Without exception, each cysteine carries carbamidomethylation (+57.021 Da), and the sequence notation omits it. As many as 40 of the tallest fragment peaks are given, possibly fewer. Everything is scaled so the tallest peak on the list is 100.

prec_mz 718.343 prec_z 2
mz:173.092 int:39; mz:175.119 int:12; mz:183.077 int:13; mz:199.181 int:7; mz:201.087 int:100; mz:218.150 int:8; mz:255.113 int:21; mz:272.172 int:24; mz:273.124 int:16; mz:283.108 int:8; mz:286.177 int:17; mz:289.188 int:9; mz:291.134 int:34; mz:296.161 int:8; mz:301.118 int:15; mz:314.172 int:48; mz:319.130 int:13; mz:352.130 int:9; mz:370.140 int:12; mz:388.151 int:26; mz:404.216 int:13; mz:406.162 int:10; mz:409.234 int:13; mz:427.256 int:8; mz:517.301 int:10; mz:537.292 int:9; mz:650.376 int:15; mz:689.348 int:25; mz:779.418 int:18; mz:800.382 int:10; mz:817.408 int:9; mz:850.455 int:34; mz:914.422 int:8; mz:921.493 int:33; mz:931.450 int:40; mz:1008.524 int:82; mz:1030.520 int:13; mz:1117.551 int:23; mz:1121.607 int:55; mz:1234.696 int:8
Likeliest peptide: (+42.01)-EFSVNQGDIDAAK
Estimated confidence: 70%
Neutral mass: 1434.671 Da
Annotation:
  218.150 y2
  289.188 y3
  291.134 a2
  301.118 b2-H2O
  319.130 b2
  388.151 b3-H2O
  404.216 y4
  406.162 b3
  517.301 y5
  689.348 y7
  800.382 y8-NH3
  817.408 y8
  914.422 y9-NH3
  931.450 y9
  1030.520 y10
  1117.551 y11

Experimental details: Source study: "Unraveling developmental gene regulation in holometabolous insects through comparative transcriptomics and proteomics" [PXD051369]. Sample: Bombyx mori. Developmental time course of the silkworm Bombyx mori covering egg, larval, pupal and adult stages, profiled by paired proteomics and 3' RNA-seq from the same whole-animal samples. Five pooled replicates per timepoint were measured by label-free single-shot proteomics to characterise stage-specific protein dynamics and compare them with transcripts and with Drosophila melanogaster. Conditions of this sample: material: whole animal; time: pupa, day 3 post-pupation; stage: pupa. Digest: trypsin. The instrument in this experiment was Orbitrap Exploris 480; ions were fragmented by HCD.